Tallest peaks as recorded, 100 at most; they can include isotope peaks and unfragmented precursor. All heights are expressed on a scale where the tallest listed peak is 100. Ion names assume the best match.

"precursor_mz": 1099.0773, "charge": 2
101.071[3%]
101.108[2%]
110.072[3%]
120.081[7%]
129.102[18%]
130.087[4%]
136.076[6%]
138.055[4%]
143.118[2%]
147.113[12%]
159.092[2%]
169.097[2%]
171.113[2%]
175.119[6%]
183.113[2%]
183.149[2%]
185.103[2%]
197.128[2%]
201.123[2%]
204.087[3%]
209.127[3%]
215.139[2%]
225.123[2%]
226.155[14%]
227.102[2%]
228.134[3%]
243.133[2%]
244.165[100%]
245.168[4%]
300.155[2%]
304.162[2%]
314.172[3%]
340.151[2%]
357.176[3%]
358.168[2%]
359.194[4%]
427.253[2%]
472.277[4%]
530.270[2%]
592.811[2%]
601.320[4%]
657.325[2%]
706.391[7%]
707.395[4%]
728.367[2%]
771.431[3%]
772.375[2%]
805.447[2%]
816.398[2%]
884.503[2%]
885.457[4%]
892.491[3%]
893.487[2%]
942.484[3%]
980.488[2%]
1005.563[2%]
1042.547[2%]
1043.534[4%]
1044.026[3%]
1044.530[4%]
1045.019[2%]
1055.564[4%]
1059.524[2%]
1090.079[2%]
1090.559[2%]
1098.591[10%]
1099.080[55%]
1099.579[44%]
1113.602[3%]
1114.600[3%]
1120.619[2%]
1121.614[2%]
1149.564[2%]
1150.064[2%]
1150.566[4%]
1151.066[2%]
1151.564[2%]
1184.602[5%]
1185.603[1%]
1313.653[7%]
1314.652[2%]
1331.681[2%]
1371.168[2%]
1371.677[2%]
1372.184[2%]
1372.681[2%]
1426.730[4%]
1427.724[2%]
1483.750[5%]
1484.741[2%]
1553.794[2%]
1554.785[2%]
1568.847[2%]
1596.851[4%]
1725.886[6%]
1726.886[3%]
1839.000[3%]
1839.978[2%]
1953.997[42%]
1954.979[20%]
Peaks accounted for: 101.071 is imm(Q), 101.108 is imm(K), 120.081 is imm(F), 129.102 is y1-H2O, 130.087 is y1-NH3, 143.118 is int. LG-CO, 147.113 is y1, 171.113 is int. LG, 185.103 is b1, 215.139 is int. LE-CO, 225.123 is int. LE-H2O, 226.155 is y2-H2O, 228.134 is int. NL, 243.133 is int. LE, 244.165 is y2, 245.168 is y2 iso1, 300.155 is int. GLE, 359.194 is y3, 472.277 is y4, 530.270 is b4, 592.811 is b10++, 601.320 is y5, 657.325 is b11++, 771.431 is y7, 772.375 is b6, 884.503 is y8, 885.457 is b7, 942.484 is b8, 1055.564 is b9, 1090.079 is precursor-H2O++, 1090.559 is precursor-NH3++, 1099.080 is precursor++, 1099.579 is precursor++ iso1, 1184.602 is b10, 1185.603 is b10 iso1, 1313.653 is b11, 1314.652 is b11 iso1, 1426.730 is b12, 1427.724 is b12 iso1, 1483.750 is b13, 1484.741 is b13 iso1, 1568.847 is a14, 1596.851 is b14, 1725.886 is b15, 1726.886 is b15 iso1, 1953.997 is b17
Candidate: [Formyl]-RPFTQNLGLEELGIELDPK
ID confidence: 75%
Alternatives: RPFT[Formyl]QNLGLEELGIELDPK, probability 5%
Same sequence; the site is what is uncertain.
Neutral mass: 2196.140 Da

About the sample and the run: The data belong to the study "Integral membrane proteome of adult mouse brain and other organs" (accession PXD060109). Sampled organism(s): Mus musculus. Experimental condition: genotype: wild type; material: skeletal muscle; extract: integral membrane fraction (carbonate-extracted); time: adult. Peptides were generated by digestion with trypsin.